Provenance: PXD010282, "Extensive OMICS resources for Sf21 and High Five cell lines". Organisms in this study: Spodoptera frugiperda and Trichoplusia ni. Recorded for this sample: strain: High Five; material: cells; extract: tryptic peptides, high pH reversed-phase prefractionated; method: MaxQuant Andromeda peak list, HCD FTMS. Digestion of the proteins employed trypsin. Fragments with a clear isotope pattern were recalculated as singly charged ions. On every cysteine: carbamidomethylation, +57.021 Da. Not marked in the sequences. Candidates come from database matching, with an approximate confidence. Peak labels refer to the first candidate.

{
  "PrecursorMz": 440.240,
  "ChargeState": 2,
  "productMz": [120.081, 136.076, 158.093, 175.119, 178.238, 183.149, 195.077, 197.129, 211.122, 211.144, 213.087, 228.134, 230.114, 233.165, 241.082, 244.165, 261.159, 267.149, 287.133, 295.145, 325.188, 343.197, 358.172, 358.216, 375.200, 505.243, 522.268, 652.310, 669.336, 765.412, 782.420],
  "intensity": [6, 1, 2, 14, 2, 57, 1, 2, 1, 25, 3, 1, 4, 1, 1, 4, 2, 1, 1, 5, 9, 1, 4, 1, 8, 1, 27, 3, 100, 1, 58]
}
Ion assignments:
669.336: y5
782.420: y6
183.149: a2
522.268: y4
211.144: b2
175.119: y1
375.200: y3
120.081: imm F
295.145: FF internal
358.172: y3-NH3
652.310: y5-NH3
158.093: y1-NH3
261.159: LF internal
267.149: FF-CO internal
358.216: b3
233.165: LF-CO internal
505.243: y4-NH3
287.133: y2-NH3
Matches:
1) PLFFAER - secure, 99%
Chemical formula: C43H62N10O10
Monoisotopic mass: 878.4650 Da
Intensity explained: 91%
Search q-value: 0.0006
Protein: Annexin (LOC113504468, A0A7E5WPC2)
Protein positions: 403-409
Order not fixed by the main ion series: A5-E6